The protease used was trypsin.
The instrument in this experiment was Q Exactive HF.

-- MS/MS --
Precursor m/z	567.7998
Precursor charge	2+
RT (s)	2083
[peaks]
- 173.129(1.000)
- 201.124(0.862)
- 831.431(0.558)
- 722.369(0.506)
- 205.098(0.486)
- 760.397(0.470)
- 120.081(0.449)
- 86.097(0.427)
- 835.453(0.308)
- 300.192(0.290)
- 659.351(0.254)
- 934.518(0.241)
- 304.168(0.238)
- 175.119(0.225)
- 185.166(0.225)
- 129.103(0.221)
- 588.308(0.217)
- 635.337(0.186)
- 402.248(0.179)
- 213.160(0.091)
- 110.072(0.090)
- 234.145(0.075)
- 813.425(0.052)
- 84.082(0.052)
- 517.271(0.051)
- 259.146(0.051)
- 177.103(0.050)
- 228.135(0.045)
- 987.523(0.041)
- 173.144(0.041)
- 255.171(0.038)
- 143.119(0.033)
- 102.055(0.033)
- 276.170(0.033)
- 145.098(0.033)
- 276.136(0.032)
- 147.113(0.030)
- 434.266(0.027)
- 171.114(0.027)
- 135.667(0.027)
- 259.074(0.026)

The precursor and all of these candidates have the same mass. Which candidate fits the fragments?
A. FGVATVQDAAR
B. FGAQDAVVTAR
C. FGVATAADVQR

Which one? C, FGVATAADVQR. Count of matched b and y ions: 7 for A, 4 for B and 10 for C.

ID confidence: almost certain, 99%
Peak identities:
- y1, 175.119
- y3, 402.248
- y4, 517.271
- y5, 588.308
- y6, 659.351
- y7, 760.397
- y8, 831.431
- y10, 987.523
- b2, 205.098
- b3, 304.168
- y8-H2O, 813.425
- a2, 177.103
- a3, 276.170
- internal-GVA, 228.135
- immonium F, 120.081
Likely co-fragmented peptide: SIVISGGSSLSK (2+, m/z 567.82): y1 147.113, b2 201.124, y2 234.145, b3 300.192, y7 635.337, y8 722.369, y9 835.453, y10 934.518